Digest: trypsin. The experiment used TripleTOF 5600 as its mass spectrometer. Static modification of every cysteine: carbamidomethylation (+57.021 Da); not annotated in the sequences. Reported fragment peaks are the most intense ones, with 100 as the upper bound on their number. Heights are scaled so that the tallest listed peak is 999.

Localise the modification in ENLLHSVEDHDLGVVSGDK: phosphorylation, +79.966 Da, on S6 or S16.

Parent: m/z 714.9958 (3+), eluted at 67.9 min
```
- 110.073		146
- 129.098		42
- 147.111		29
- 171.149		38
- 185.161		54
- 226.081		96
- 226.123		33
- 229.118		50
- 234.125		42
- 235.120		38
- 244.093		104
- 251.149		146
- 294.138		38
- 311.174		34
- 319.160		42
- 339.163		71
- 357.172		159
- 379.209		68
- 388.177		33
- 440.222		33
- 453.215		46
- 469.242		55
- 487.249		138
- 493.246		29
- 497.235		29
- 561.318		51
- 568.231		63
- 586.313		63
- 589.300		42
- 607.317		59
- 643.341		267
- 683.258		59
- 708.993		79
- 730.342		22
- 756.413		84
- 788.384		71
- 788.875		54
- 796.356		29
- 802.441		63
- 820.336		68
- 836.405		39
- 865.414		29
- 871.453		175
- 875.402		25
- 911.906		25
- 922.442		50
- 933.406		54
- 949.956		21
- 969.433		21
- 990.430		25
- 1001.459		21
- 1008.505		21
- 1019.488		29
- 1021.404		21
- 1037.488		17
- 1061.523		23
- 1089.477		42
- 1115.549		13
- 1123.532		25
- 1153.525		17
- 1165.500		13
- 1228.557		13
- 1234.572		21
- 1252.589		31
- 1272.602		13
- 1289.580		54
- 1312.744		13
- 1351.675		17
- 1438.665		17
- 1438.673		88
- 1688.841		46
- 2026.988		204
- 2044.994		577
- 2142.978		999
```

The residue carrying it is S16: ENLLHSVEDHDLGVVS[Phospho]GDK. S16, not S6, is consistent with b13(2+) at 730.342, y9 at 969.433 and b11 at 1289.580.

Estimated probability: 99%
Interpreted peaks: y7-H3PO4 643.34, y9-H3PO4 871.45, b3 357.17, internal-LH 251.15, imm H 110.07, y5-H3PO4 487.25, b2 244.09, b2-H2O 226.08, y14-H3PO4 1438.67, y8-H3PO4 756.41, p-H2O(3+) 708.99, y15-H3PO4(2+) 788.38, b3-H2O 339.16, y6-H3PO4 586.31, b5 607.32, b11 1289.58, internal-VE 229.12, b8-NH3(2+) 453.22, y16-H3PO4 1688.84, y3 319.16, b5-H2O 589.30, y10-NH3 1089.48, y8-H2O 836.41, y4-H3PO4 388.18, y12-H3PO4 1252.59, y1 147.11, b9-H2O 1019.49, b18-NH3(2+) 990.43, y11-H3PO4 1123.53, b13(2+) 730.34, b18-H3PO4(2+) 949.96, y9 969.43, y10-H3PO4 1008.51, b9 1037.49, y13-H3PO4 1351.68